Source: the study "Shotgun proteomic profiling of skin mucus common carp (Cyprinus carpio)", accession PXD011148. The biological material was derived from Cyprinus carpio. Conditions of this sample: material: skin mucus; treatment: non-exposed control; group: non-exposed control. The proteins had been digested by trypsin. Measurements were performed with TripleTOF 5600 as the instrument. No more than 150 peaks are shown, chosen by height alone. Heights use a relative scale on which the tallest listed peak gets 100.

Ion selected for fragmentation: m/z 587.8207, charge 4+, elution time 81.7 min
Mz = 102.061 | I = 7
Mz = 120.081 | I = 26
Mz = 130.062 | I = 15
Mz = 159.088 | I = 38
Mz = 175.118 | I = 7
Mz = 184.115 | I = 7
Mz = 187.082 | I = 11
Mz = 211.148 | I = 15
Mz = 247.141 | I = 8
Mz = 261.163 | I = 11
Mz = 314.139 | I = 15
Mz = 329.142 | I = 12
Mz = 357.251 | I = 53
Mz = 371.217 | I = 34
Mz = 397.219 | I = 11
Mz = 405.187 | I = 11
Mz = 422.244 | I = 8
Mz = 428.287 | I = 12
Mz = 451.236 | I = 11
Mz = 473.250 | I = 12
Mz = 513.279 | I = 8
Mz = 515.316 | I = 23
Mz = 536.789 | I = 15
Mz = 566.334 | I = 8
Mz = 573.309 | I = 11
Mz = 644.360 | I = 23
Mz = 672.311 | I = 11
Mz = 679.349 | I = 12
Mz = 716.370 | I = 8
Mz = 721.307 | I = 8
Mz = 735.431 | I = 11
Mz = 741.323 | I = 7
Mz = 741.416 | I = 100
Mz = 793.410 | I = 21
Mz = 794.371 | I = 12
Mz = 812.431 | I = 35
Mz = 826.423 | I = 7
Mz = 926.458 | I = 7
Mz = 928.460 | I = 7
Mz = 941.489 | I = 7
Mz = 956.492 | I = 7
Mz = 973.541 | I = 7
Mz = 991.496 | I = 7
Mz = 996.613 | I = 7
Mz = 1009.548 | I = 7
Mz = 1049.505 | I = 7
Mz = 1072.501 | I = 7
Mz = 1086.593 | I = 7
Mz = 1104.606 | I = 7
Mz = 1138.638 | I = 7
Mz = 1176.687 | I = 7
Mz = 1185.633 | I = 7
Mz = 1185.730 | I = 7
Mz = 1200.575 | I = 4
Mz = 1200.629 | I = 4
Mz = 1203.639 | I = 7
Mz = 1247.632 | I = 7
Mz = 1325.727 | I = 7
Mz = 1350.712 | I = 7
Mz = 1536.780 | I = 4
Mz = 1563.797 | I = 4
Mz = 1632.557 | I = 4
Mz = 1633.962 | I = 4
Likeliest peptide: ETKKEDLVFIFWAPESAPLK
Conf.: probable
Next best: none found
Elemental formula: C112H170N24O31 | Share of listed intensity explained: 41% | Backbone bonds with an ion: 8 of 19
Annotation: {"120.081": "immonium F", "357.251": "y3", "371.217": "y7²⁺", "428.287": "y4", "515.316": "y5", "536.789": "b9-H2O²⁺", "573.309": "y10²⁺", "644.360": "y6", "741.416": "y7", "826.423": "b7-H2O", "1185.633": "b10-H2O", "1203.639": "b10", "1350.712": "b11", "1536.780": "b12"}